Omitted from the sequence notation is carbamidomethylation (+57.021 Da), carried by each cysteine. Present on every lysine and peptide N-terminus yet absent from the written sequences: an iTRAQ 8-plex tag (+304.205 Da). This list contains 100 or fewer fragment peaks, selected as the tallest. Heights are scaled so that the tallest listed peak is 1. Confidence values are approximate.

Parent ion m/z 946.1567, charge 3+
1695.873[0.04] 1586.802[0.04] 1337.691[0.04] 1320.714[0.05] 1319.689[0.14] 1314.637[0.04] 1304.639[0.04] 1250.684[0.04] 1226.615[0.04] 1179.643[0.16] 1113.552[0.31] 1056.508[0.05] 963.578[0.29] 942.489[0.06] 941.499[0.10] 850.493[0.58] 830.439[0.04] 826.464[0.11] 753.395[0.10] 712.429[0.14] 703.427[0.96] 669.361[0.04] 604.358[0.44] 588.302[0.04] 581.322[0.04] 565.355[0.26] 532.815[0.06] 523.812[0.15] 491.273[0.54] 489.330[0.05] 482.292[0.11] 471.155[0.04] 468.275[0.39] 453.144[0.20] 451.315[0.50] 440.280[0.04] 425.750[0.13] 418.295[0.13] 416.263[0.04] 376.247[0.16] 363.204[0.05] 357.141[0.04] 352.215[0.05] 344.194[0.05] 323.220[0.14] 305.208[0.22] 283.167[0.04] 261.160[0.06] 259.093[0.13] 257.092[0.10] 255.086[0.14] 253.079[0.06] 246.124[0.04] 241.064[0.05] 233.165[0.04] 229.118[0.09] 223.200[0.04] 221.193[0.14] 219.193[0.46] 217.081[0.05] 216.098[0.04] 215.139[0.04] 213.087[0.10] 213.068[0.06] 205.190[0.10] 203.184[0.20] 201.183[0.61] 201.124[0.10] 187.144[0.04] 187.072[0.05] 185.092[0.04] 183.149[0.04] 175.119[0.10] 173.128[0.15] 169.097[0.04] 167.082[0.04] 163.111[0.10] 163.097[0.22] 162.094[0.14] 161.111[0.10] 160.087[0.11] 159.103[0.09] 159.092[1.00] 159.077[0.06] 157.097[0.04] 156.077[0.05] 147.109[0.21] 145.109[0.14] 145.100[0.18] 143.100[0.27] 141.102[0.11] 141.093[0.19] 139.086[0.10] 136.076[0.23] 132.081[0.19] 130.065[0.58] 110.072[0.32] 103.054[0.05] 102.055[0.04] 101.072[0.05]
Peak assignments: 159.092 -> W immonium, 703.427 -> b4, 850.493 -> b5, 491.273 -> b2, 451.315 -> y1, 604.358 -> b3, 1113.552 -> y7, 963.578 -> b6, 565.355 -> y2, 376.247 -> b1, 1179.643 -> b8, 1319.689 -> b10-H2O, 712.429 -> y3, 826.464 -> y4, 941.499 -> y5, 1056.508 -> y6, 1250.684 -> b9, 1337.691 -> b10, 1226.615 -> y8
Candidates:
1) ADIVFLTDASWSIGDDNFNK [99%]
Monoisotopic mass: 2835.4540 Da; Share of listed intensity explained: 39%; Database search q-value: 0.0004; Species: Homo sapiens; Neutral mass: 2835.448 Da; Order taken from the database: T7-D8, W11-S12

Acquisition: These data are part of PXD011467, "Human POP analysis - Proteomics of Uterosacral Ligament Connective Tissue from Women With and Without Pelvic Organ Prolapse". The origin of the sample is Homo sapiens. Sample details: material: uterosacral ligament connective tissue. For digestion, trypsin was used. Tandem mass spectra were obtained on Q Exactive.